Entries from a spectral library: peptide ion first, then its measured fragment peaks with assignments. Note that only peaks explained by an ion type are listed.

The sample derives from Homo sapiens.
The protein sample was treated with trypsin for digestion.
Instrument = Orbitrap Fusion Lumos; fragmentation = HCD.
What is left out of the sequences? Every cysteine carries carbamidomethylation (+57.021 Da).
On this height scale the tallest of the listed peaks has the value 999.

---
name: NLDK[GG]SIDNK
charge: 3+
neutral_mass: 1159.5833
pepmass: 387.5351
mass: [129.1018, 130.0858, 147.1124, 173.1286, 183.1125, 200.1391, 201.1232, 228.1341, 244.1291, 261.1557, 358.1718, 359.1566, 376.1830, 489.2676, 558.2902, 559.2726, 576.2994]
ab: [688, 175, 374, 160, 290, 956, 152, 158, 257, 999, 114, 119, 719, 288, 85, 103, 669]
ion: ["y1-H2O", "y1-NH3", "y1", "SI-CO internal", "SI-H2O internal", "a2", "SI internal", "b2", "y2-NH3", "y2", "y3-H2O", "y3-NH3", "y3", "y4", "y5-H2O", "y5-NH3", "y5"]
Assignment confidence: almost certain

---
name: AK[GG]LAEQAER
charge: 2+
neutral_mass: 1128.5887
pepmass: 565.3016
mass: [175.1183, 297.1550, 304.1615, 314.1815, 329.1426, 356.2290, 375.1971, 399.2711, 427.2661, 498.3041, 503.2570, 529.7826, 627.3408, 632.2991, 703.3351, 798.4098, 799.3979, 816.4180]
ab: [73, 22, 23, 116, 11, 57, 45, 17, 94, 22, 89, 87, 11, 158, 544, 13, 18, 999]
ion: ["y1", "b2-NH3", "y2", "b2", "AEQ internal", "K[GG]L internal", "y3", "a3", "b3", "b4", "y4", "y8 2+", "b5", "y5", "y6", "y7-H2O", "y7-NH3", "y7"]
Assignment confidence: almost certain